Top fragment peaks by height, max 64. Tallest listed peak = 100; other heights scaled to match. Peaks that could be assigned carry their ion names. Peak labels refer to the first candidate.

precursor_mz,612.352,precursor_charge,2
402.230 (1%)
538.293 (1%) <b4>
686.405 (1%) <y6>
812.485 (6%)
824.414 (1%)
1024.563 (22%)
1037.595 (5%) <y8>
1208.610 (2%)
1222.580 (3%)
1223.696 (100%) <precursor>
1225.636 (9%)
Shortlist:
  SVHK(+86.04)VEPITK - 35%
Observed mass: 1222.689 Da

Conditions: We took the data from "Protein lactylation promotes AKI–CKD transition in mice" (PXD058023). Source organism: Mus musculus. Sample conditions: material: kidney. Proteins were cut into peptides with trypsin. Spectra were acquired on timsTOF Pro. Charge deconvolution was applied to those fragments whose charge was readable.